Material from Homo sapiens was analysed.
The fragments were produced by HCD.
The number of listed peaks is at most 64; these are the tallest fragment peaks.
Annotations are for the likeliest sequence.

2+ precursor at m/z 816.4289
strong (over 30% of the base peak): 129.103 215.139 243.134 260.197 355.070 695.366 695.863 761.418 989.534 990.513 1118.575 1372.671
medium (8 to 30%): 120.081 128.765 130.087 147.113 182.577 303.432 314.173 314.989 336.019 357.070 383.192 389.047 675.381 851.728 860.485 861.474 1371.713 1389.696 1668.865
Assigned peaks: 147.113 y1 +K; 260.197 y2 +L; 761.418 y6; 860.485 y7 +V; 989.534 y8 +E; 1118.575 y9 +E; 695.366 y12++ +ASL; 243.134 b2 +LE; 314.173 b3 +A; 1372.671 b12; 129.103 y1-H2O; 130.087 y1-NH3; 1371.713 y12-H2O; 383.192 b4-H2O; 215.139 a2; 695.863 y12++ M+1
Candidates:
  LEASLEEVSREELK: very high, 99%
PTMs: none
Calculated monoisotopic mass: 1630.8414 Da
Mass error: +1.1 ppm
Share of listed intensity explained: 69%
Bond coverage: 8 of 13
Organism: Homo sapiens
Residues the ladder does not order: L1-E2, S4-L5, S9-E12